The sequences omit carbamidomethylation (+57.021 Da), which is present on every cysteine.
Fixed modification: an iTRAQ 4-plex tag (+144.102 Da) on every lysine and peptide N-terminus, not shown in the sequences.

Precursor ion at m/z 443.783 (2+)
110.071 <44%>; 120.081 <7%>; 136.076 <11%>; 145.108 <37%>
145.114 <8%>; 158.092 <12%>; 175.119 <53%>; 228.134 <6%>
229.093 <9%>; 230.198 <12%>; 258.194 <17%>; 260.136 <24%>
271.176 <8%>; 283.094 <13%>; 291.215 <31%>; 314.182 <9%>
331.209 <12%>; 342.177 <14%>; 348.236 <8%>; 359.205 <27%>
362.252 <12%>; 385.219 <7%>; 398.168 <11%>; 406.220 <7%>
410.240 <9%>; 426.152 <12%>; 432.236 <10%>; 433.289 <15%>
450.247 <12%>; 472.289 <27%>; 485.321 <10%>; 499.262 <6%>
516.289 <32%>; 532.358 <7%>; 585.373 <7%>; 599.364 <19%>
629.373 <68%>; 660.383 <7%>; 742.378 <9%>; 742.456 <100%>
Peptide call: LLGGNIR
Confidence: 95%
Mods: only the fixed ones
Theoretical neutral mass: 885.5518 Da
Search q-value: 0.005
Observed mass: 885.551 Da
Peak assignments:
110.071 <44%> <n/a>; 120.081 <7%> <n/a>; 136.076 <11%> <n/a>; 145.108 <37%> <tag ion>
145.114 <8%> <n/a>; 158.092 <12%> <y1-NH3>; 175.119 <53%> <y1>; 228.134 <6%> <int(LGG)>
229.093 <9%> <int(GGN)>; 230.198 <12%> <a1>; 258.194 <17%> <b1>; 260.136 <24%> <n/a>
271.176 <8%> <y2-NH3>; 283.094 <13%> <n/a>; 291.215 <31%> <n/a>; 314.182 <9%> <n/a>
331.209 <12%> <n/a>; 342.177 <14%> <int(LGGN)>; 348.236 <8%> <n/a>; 359.205 <27%> <n/a>
362.252 <12%> <n/a>; 385.219 <7%> <y3-NH3>; 398.168 <11%> <n/a>; 406.220 <7%> <n/a>
410.240 <9%> <n/a>; 426.152 <12%> <n/a>; 432.236 <10%> <n/a>; 433.289 <15%> <n/a>
450.247 <12%> <n/a>; 472.289 <27%> <n/a>; 485.321 <10%> <b4>; 499.262 <6%> <y5-NH3>
516.289 <32%> <y5>; 532.358 <7%> <n/a>; 585.373 <7%> <n/a>; 599.364 <19%> <b5>
629.373 <68%> <y6>; 660.383 <7%> <n/a>; 742.378 <9%> <n/a>; 742.456 <100%> <n/a>

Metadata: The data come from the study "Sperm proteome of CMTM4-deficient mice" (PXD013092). The sample was obtained from Mus musculus. The sample: material: sperm; itraq mix: Cmtm4 knockout and wild type. Proteolytic enzyme: trypsin. Data acquired on Q Exactive.